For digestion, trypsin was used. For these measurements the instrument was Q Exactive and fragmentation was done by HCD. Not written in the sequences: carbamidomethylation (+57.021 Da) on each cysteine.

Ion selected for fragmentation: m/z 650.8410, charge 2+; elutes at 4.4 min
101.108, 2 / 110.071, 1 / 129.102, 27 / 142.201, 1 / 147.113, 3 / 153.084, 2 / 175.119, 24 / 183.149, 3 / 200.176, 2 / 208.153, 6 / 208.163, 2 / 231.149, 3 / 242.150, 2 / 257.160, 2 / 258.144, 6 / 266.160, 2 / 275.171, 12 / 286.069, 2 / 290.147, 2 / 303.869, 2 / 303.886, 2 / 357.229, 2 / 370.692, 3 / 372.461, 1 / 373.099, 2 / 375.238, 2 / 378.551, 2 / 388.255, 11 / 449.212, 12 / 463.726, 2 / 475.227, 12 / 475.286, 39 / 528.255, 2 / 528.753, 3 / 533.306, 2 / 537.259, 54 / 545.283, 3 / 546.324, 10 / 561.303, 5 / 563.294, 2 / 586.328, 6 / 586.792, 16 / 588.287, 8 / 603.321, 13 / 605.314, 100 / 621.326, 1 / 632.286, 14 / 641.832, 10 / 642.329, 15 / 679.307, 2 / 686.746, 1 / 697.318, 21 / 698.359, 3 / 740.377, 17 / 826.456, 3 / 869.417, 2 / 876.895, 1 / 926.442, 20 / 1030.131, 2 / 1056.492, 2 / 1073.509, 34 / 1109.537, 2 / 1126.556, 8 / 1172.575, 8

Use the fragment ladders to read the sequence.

Precursor record: m/z 650.8410 | charge 2+ | neutral mass 1299.667 Da.

Reading the y ions from the C-terminus, with water plus a proton (19.018) as the start:
y1 175.119: +156.101 = R
y2 290.147: +115.028 = D
y4 475.227: +185.080 = a gap consistent with A + N, or G + Q
y5 603.321: +128.094 = K
y6 740.377: +137.056 = H
y7 869.417: +129.040 = E
y8 926.442: +57.025 = G
y9 1073.509: +147.067 = F
y10 1172.575: +99.066 = V
Subtracting the last y ion from MH+: 128.10 = K

Reading from the N-terminal end, the b series starts at a proton (1.007):
b ion 375.238: +374.231 = a gap of unknown composition
b ion 561.303: +186.065 = a gap consistent with W, or A + D, or E + G
b ion 698.359: +137.056 = H
b ion 826.456: +128.097 = K
b ion 1126.556: +300.100 = a gap of unknown composition
MH+ less water exceeds the last b ion by 156.11, corresponding to R

Putting the steps together: KVFGEHK[gap 185.080]DR. This is not a full sequence.

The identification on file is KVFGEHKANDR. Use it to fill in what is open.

185.080 = AN (calculated 185.080)
Calculated mass 1299.668 Da; observed 1299.667 Da.

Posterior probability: 99%
Labelled peaks:
a1: 101.108
imm H: 110.071
y1: 175.119
a2: 200.176
internal HK: 266.160
y2: 290.147
b3-H2O: 357.229
y6(2+): 370.692
b3: 375.238
y8(2+): 463.726
y4: 475.227
y9-H2O(2+): 528.255
a5: 533.306
y9(2+): 537.259
b5: 561.303
y10(2+): 586.792
y5: 603.321
prec-H2O(2+): 641.832
prec-NH3(2+): 642.329
b6: 698.359
y6: 740.377
b7: 826.456
y7: 869.417
y8: 926.442
y9-NH3: 1056.492
y9: 1073.509
b10-NH3: 1109.537
b10: 1126.556
y10: 1172.575